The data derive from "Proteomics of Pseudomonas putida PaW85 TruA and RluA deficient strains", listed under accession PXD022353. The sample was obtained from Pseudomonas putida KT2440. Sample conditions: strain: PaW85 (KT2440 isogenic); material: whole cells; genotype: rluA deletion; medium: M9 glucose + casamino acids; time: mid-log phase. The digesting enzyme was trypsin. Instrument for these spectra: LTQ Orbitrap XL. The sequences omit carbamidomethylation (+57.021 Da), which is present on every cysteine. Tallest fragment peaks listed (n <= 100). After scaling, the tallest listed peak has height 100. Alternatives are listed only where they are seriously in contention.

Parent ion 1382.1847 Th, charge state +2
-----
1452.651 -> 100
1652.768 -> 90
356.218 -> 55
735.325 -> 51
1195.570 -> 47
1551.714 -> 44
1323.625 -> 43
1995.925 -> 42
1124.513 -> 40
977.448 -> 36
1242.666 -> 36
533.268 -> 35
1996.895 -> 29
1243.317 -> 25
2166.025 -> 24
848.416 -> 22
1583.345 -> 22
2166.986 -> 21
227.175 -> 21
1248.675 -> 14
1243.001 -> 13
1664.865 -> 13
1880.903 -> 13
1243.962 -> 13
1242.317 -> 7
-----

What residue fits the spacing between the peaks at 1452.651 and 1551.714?
Delta = 99.063; match: valine (V) (residue mass 99.068).

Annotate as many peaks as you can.
227.175 b2 | 356.218 b3 | 533.268 y5 | 735.325 y7 | 848.416 y8 | 977.448 y9 | 1124.513 y10 | 1195.570 y11 | 1323.625 y12 | 1452.651 y13 | 1551.714 y14 | 1652.768 y15 | 1880.903 y17 | 1995.925 y18 | 2166.025 y20

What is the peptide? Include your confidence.
1) ILEIEGLDDLTVEQAFELSDASAER (99%)

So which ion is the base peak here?
At m/z 1452.651 the ion is y13, which denotes the last 13 residues (EQAFELSDASAER), charge 1+.

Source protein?
Aconitate hydratase B (acnB, Q88KF1), residues 581 to 605.

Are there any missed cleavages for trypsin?
Missed sites: 0.